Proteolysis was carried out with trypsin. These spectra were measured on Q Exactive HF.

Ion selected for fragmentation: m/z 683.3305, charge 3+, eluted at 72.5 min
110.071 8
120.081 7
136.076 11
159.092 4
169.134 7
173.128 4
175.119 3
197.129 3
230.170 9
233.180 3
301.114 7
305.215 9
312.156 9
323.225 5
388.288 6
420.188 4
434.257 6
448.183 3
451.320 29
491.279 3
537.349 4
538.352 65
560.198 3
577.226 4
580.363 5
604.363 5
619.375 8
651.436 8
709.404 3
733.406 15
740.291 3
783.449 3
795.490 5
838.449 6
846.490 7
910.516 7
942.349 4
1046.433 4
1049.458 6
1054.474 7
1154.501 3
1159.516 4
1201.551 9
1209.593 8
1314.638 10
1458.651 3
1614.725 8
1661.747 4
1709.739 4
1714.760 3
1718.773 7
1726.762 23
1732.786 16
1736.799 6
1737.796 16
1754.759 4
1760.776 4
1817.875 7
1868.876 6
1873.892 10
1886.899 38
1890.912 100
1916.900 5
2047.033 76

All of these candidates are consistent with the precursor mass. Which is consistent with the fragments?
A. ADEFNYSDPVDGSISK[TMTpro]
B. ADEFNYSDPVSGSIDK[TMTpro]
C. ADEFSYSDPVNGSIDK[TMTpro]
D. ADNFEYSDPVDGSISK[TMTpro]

Candidate D: ADNFEYSDPVDGSISK[TMTpro]. Count of matched b and y ions: 8 for A, 5 for B, 1 for C and 10 for D.

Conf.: confident
Assigned peaks: F immonium 120.081; Y immonium 136.076; b3 301.114; tag ion 305.215; internal DPV 312.156; a4 420.188; b4 448.183; y1 451.320; y2 538.352; b5-NH3 560.198; b5 577.226; y3 651.436; b6 740.291; y5 795.490; y6 910.516; b8 942.349